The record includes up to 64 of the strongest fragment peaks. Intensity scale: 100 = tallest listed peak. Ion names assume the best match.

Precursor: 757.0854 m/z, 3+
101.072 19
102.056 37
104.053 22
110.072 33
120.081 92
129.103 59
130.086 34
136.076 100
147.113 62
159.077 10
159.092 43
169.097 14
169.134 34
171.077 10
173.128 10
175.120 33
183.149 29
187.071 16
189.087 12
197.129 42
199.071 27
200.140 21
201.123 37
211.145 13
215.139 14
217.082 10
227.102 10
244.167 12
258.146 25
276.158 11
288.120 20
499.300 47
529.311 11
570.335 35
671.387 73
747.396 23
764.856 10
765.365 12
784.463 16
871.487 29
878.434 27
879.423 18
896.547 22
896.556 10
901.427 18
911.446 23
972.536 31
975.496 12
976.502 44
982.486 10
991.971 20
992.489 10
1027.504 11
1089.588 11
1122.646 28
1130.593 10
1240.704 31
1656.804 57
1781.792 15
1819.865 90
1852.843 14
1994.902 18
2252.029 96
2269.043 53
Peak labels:
175.120,y1 +R
499.300,y4 +PQV
570.335,y5 +A
671.387,y6 +T
784.463,y7 +L
871.487,y8 +S
972.536,y9 +T
187.071,b2 +EG
102.056,a1
159.077,a2
101.072,imm. Q
104.053,imm. M
Assignment: EGMPLPTVSSALLTSLTAPQVR with an M+1 precursor
Probability correct: 90%
Theoretical neutral mass: 2267.2195 Da | Explained intensity: 20% | Neutral mass: 2268.234 Da (M+1 peak)

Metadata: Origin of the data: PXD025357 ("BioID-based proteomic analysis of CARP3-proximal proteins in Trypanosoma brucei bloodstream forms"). The sample is from Trypanosoma brucei. Sample conditions: material: cells; time: bloodstream form. Peptides were produced with trypsin as the protease. Measured on Q Exactive. Fragment m/z values are singly charged equivalents where a charge could be assigned, and as recorded otherwise.